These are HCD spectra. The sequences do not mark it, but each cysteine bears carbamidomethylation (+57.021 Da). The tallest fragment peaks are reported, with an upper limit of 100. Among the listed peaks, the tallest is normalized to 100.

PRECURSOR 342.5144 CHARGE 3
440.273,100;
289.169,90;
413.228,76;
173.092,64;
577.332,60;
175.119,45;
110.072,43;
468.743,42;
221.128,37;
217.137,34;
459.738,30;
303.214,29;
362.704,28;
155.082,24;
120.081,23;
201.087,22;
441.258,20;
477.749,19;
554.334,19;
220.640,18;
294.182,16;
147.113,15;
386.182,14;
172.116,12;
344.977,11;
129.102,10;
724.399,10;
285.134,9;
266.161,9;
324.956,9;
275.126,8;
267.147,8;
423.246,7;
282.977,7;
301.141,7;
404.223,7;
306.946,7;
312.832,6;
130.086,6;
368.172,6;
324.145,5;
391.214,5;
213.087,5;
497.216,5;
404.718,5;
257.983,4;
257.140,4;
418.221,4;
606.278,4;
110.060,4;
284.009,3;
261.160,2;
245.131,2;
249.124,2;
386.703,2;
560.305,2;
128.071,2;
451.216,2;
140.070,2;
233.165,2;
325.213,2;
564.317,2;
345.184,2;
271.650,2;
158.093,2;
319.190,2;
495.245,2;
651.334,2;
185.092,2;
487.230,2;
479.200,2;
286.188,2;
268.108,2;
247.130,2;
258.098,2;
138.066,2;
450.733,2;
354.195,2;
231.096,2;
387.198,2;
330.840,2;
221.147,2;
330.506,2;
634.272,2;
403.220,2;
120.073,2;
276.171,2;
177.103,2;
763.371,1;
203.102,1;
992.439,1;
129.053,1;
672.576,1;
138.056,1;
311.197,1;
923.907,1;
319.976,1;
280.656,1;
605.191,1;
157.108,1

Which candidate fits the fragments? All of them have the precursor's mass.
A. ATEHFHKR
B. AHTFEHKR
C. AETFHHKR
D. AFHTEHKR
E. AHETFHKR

It is C, AETFHHKR. The matched b and y ions number 8 for A, 5 for B, 11 for C, 6 for D and 5 for E.

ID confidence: very strong, 99%
Fragment ions: 440.27 y3; 289.17 y4²⁺; 413.23 y6²⁺; 173.09 a2; 577.33 y4; 175.12 y1; 110.07 imm(H); 468.74 y7-H2O²⁺; 221.13 int. TF-CO; 303.21 y2; 362.70 y5²⁺; 120.08 imm(F); 201.09 b2; 477.75 y7²⁺; 220.64 y3²⁺; 386.18 int. TFH; 724.40 y5; 285.13 int. FH; 266.16 int. HK; 275.13 int. HH; 423.25 y3-NH3; 404.22 y6-H2O²⁺; 368.17 int. TFH-H2O; 213.09 int. ET-H2O; 404.72 y6-NH3²⁺; 257.14 int. FH-CO; 249.12 int. TF; 560.31 y4-NH3; 158.09 y1-NH3; 286.19 y2-NH3; 247.13 int. HH-CO; 231.10 int. ET; 403.22 int. HHK; 203.10 int. ET-CO; 280.66 y4-NH3²⁺; 157.11 y1-H2O